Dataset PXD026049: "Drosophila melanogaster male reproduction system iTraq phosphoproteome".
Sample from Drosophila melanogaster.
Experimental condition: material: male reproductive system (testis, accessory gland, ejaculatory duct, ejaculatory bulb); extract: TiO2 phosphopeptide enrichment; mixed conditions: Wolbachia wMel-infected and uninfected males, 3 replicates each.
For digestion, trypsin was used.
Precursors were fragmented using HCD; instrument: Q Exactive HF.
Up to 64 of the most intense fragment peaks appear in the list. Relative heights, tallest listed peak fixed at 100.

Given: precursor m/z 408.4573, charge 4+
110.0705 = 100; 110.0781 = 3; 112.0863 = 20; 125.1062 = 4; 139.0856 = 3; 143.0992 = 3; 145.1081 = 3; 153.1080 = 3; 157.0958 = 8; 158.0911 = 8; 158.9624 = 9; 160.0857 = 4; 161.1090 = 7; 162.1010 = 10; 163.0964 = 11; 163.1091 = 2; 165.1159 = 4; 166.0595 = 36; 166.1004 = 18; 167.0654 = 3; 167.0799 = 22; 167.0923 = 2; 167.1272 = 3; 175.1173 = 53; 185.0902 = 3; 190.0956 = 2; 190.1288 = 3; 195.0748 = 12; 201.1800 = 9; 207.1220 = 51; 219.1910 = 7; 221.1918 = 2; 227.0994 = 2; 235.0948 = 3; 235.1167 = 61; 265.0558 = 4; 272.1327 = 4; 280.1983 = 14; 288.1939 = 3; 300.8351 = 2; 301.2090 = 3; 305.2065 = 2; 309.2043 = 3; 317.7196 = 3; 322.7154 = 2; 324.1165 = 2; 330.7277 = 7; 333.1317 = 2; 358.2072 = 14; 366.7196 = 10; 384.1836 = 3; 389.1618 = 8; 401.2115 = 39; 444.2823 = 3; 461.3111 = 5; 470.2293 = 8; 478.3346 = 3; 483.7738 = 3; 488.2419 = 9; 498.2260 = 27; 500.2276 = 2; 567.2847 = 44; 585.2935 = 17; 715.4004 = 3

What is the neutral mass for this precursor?
1629.800 Da, which is the difference m/z − 1.00728 multiplied by 4.

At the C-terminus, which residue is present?
Arginine, symbol R.

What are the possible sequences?
* [iTRAQ8plex]-RRDPHPS[Phospho]PER | almost certain, 99%

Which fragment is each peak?
175.1173: y1 | 401.2115: y3 | 333.1317: y5^2 | 461.3111: b1 | 309.2043: b2^2 | 366.7196: b3^2 | 483.7738: b5^2 | 158.0911: y1-NH3 | 384.1836: y3-NH3 | 470.2293: y4-H3PO4 | 567.2847: y5-H3PO4 | 715.4004: b3-NH3 | 358.2072: b3-NH3^2 | 110.0705: immonium H | 112.0863: immonium R-NH3 | 305.2065: whole tag

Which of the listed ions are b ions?
b1, b2, b3 and b5.

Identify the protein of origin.
Hu li tai shao, isoform P (hts, A8DYJ2), residues 696 to 705.